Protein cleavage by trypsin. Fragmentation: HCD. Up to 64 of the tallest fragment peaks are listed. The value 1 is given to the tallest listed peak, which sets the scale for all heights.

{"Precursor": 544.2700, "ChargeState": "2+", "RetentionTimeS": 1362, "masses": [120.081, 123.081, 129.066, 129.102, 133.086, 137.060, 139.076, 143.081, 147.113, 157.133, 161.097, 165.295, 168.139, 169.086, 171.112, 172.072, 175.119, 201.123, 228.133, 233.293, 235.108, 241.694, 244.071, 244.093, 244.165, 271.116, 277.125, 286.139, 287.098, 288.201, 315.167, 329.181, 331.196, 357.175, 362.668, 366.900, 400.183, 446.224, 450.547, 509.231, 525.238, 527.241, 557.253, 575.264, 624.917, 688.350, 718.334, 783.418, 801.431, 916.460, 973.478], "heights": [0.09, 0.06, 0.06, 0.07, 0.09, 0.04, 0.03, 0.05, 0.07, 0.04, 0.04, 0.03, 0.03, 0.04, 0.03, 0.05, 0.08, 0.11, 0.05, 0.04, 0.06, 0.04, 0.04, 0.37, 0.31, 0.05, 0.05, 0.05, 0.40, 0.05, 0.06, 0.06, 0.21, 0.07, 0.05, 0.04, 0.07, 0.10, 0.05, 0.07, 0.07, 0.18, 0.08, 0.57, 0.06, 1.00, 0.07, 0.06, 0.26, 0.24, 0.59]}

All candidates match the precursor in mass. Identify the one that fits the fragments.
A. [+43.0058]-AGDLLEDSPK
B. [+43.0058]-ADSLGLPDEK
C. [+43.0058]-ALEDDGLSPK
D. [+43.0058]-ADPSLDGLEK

[+43.0058]-AGDLLEDSPK, candidate A. In terms of matched b and y ions, the counts are 12 for A, 2 for B, 6 for C and 3 for D.

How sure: 0.99
Assigned peaks: y1-H2O 129.102, y1 147.113, b2 172.072, y2 244.165, internal-GDL 286.139, b3 287.098, y3 331.196, b4 400.183, y4 446.224, y5-H2O 557.253, y5 575.264, y6 688.350, y7-H2O 783.418, y7 801.431, y8 916.460, y9 973.478